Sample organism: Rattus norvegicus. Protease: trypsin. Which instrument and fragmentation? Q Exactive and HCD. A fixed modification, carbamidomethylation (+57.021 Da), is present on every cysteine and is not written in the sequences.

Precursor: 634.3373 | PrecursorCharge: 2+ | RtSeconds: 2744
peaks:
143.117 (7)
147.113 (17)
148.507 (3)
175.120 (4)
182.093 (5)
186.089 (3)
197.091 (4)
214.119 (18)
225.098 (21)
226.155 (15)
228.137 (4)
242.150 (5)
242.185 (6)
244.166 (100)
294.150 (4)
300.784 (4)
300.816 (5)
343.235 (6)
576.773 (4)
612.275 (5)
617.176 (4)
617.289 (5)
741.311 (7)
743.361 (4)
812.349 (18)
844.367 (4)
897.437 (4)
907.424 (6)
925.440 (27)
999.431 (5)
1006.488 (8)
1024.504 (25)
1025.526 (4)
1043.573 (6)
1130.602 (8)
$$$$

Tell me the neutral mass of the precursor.
First m/z − 1.00728, then × 2: 1266.660 Da.

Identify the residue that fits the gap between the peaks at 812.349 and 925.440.
A difference of 113.091 is observed; it matches leucine or isoleucine (L/I), residue mass 113.084.

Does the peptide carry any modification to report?
No, there is none to report.

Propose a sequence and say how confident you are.
HSSVSNEALVPK, probability 0.99

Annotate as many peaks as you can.
y1 = 147.11 | b2 = 225.10 | y2-H2O = 226.16 | y2 = 244.17 | y3 = 343.24 | b6 = 612.28 | b7 = 741.31 | b8 = 812.35 | a9 = 897.44 | b9-H2O = 907.42 | b9 = 925.44 | b10-H2O = 1006.49 | b10 = 1024.50 | y10 = 1043.57 | y11 = 1130.60

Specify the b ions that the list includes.
b2, b6, b7, b8, b9 and b10.

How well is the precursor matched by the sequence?
Calculated m/z 634.3357 implies an error of +2.5 ppm.

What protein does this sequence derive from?
DUF155 domain-containing protein (Rmnd1, Q1W176), residues 128 to 139.